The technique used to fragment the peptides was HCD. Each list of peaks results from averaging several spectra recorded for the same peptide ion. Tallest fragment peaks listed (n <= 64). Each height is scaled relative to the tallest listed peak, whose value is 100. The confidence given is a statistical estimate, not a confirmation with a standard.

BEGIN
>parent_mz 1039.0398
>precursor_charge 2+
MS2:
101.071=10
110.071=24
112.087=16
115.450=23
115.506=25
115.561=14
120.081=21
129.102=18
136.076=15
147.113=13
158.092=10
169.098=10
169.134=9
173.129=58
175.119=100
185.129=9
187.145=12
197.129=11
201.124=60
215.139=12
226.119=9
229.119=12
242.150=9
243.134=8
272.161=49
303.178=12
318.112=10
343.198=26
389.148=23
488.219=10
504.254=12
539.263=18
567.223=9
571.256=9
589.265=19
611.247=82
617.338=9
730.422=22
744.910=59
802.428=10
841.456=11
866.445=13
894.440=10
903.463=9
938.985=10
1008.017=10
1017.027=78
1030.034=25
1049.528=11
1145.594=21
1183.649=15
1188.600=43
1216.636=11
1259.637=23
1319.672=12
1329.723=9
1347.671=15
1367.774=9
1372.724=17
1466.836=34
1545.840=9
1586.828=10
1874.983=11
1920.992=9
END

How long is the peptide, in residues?
Its length is 21 residues.

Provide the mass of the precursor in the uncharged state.
A neutral mass of 2076.065 Da follows from (m/z − 1.00728) × 2.

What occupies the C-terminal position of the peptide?
Arginine (R).

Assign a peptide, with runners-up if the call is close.
TVAAMDVLAPGIGEIIGGSQR + a sodium ion in place of a proton (+21.982 Da) (site open)
Confidence in the match: confident

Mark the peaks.
Imm-Q: 101.071
Imm-R-NH3: 112.087
y1-NH3: 158.092
int AP: 169.098
a2: 173.129
y1: 175.119
int LA: 185.129
b2: 201.124
int EI-CO: 215.139
int APG: 226.119
int VAA: 242.150
int EI: 243.134
b3: 272.161
y2: 303.178
b4: 343.198
y5: 504.254
b6: 611.247
y6: 617.338
y7: 730.422
y16^2: 802.428
y8-H2O: 841.456
a9: 866.445
b9: 894.440
y18^2: 903.463
y19^2: 938.985
precursor-H2O^2: 1030.034
y12: 1183.649
a14: 1319.672
b14: 1347.671
y14: 1367.774
y15: 1466.836
y16-NH3: 1586.828

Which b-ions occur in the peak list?
b2, b3, b4, b6, b9 and b14.

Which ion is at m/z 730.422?
Peak m/z 730.422 -> y7: the last 7 residues (IIGGSQR), charge 1+.